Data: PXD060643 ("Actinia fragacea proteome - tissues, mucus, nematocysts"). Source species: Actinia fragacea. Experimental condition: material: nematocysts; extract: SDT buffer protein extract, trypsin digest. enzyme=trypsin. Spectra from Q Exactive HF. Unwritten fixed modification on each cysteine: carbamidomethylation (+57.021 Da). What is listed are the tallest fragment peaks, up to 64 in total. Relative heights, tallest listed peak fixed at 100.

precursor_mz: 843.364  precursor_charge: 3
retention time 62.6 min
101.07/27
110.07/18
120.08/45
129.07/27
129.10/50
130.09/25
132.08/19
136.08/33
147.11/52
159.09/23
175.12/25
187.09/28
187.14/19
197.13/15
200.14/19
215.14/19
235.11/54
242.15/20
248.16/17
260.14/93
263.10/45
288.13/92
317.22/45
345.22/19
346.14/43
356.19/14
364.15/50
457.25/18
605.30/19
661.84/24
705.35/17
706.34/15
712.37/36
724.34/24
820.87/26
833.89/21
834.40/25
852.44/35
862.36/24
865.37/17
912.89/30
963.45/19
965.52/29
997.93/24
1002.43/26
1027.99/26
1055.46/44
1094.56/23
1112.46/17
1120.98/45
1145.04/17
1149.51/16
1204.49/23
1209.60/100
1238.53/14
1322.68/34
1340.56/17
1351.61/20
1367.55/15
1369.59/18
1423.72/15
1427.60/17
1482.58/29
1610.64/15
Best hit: TWMDGLTLQDYSDHCSLNESR
Conf.: 0.99
Chemical formula: C105H158N30O39S2 | Calculated monoisotopic mass: 2527.0744 Da | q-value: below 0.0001 | Measured neutral mass: 2527.070 Da | Stretches of unproven order: T1-W2, G5-L6, S12-D13, S16-S20
Interpreted peaks: imm(Q) at 101.07; imm(H) at 110.07; imm(Y) at 136.08; imm(W) at 159.09; y1 at 175.12; a2 at 260.14; b2 at 288.13; y6 at 705.35; y14++ at 862.36; y7 at 865.37; y15++ at 912.89; y17++ at 997.93; y8 at 1002.43; y18++ at 1055.46; y19-NH3++ at 1112.46; y19++ at 1120.98; y10 at 1204.49; y11 at 1367.55; y12 at 1482.58; y13 at 1610.64